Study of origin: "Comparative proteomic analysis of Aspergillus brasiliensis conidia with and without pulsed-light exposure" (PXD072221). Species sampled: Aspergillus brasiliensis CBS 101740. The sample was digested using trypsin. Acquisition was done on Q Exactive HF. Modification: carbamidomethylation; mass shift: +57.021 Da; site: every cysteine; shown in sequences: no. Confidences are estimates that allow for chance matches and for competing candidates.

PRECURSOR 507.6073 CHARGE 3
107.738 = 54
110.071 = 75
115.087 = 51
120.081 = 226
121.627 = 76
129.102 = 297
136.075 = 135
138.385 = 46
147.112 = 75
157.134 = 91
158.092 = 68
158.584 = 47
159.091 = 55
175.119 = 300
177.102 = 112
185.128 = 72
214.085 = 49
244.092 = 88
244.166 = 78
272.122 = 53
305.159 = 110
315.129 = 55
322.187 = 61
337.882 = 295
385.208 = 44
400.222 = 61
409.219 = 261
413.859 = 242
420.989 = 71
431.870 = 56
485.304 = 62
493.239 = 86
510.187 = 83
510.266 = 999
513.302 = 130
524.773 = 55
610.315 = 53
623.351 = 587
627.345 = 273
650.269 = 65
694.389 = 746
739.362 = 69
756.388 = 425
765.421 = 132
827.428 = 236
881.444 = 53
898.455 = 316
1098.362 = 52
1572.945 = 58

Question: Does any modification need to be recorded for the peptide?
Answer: None to report.

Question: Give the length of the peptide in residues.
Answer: Residue count: 14.

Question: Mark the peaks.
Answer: 510.27 is y4; 694.39 is y6; 623.35 is y5; 756.39 is b7; 898.46 is b9; 175.12 is y1; 627.35 is b6; 409.22 is y3; 827.43 is b8; 120.08 is immonium F; 765.42 is y7; 513.30 is b5; 305.16 is y2-NH3; 157.13 is internal AI-CO; 244.09 is internal NE; 493.24 is y4-NH3; 185.13 is internal AI; 739.36 is b7-NH3; 158.09 is y1-NH3; 485.30 is a5; 322.19 is y2; 400.22 is b4; 315.13 is internal NEA; 610.32 is b6-NH3; 272.12 is internal PSS; 385.21 is internal PSSI

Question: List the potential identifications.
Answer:
1) KPSSINEAAITSFR 99%

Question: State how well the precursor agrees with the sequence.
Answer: The theoretical m/z is 507.6071, which gives an error of +0.4 ppm.

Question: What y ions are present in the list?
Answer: y1, y2, y3, y4, y5, y6 and y7.

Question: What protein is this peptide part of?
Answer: Phosphatidylserine decarboxylase (ASPBRDRAFT_49221, A0A1L9U396), residues 122 to 135.

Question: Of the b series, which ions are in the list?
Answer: b4, b5, b6, b7, b8 and b9.